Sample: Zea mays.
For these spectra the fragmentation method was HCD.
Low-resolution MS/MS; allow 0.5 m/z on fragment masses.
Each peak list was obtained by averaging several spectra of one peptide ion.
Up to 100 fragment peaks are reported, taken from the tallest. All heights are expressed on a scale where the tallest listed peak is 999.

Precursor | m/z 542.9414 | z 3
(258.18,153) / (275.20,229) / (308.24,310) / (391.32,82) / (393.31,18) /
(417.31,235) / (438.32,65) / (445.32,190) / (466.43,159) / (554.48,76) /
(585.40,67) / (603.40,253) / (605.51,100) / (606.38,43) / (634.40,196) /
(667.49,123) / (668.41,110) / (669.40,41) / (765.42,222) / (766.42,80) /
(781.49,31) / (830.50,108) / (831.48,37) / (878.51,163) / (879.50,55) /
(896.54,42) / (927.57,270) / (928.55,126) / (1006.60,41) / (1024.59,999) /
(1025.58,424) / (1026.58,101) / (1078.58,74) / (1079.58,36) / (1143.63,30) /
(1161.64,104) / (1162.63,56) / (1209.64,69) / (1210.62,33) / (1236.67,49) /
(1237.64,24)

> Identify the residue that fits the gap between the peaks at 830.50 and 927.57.
Between the peaks lies a gap of 97.07, matching proline (P), for which the residue mass is 97.05.

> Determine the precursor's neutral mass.
Computed: 1625.802 Da. Method: (m/z − 1.00728) × 3.

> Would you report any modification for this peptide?
No, there is none to report.

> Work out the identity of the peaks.
1024.59: y8, 1025.58: y8 13C, 927.57: y7, 603.40: b6, 466.43: b5, 928.55: y7 13C, 667.49: y5, 830.50: y6, 1161.64: y9, 391.32: y3, 554.48: b10^2+, 585.40: b6-18, 438.32: a5, 1162.63: y9 13C, 1236.67: b11, 1006.60: y8-18, 831.48: y6 13C, 1143.63: y9-18, 1237.64: b11 13C

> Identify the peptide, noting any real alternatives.
SAGLHHPPYFEMIK [99%]

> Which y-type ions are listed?
y3, y5, y6, y7, y8 and y9.

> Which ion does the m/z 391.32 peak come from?
The peak at m/z 391.32 is assigned to y3, which represents the last 3 residues (MIK), charge 1+.